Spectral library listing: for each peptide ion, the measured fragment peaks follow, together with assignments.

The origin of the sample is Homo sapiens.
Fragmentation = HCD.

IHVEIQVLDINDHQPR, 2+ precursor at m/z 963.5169
110.072 1748 = imm. H / 138.056 581 / 166.062 2314 / 175.120 1299 = y1 / 234.124 2551 / 251.151 10000 = b2 / 272.173 3264 = y2 / 350.219 6273 = b3 /
400.230 1511 = y3 / 404.538 722 / 451.266 646 = a4 / 479.263 7344 = b4 / 537.290 5353 = y4 / 564.355 673 = a5 / 592.347 3805 = b5 / 720.406 3298 = b6 /
766.363 2026 = y6 / 788.910 563 = y13^2 / 819.471 3937 = b7 / 838.441 3485 = y14^2 / 879.448 4148 = y7 / 906.974 3009 = y15^2 / 932.552 1557 = b8 / 933.533 572 /
954.520 1062 = precursor-H2O^2 / 955.009 1380 = precursor-NH3^2 / 955.509 1963 = precursor-NH3^2 13C / 994.468 3680 = y8 / 995.485 1668 / 1047.582 1147 = b9 / 1107.553 6211 = y9 / 1206.639 2788 = y10 /
1316.668 678 = y11-H2O / 1317.663 1435 = y11-NH3 / 1334.681 4015 = y11 / 1447.778 2690 = y12 / 1576.817 2744 = y13 / 1655.863 590 / 1675.891 2366 = y14 / 1676.864 3046
How sure: 99%